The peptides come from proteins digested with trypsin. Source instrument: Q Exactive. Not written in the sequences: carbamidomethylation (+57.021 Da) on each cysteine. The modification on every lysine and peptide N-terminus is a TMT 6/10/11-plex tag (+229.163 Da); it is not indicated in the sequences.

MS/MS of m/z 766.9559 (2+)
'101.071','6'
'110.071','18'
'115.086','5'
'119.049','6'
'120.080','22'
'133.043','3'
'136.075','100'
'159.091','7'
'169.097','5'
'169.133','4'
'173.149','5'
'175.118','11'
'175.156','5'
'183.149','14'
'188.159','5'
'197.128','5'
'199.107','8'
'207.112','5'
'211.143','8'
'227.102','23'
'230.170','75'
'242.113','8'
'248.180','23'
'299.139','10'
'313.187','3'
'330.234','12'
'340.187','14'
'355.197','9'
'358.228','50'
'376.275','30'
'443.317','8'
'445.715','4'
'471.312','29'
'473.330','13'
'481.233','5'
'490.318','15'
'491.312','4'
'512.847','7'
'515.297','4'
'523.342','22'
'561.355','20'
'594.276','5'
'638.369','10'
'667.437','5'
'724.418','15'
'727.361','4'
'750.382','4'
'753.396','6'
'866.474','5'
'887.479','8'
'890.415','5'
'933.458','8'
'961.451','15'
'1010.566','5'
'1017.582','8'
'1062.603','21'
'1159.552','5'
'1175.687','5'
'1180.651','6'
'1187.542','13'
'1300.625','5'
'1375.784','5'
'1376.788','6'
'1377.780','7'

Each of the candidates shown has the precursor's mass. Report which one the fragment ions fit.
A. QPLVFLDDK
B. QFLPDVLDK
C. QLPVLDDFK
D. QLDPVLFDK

C

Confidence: confident
Fragment matches: {"imm Q": 101.071, "imm F": 120.080, "whole tag": 230.170, "a(1)": 330.234, "b(1)": 358.228, "y(1)": 376.275, "a(2)": 443.317, "b(2)": 471.312, "y(2)": 523.342, "y(3)": 638.369, "b(4)": 667.437, "y(4)": 753.396, "y(5)": 866.474, "b(7)": 1010.566, "y(7)": 1062.603, "y(8)": 1175.687}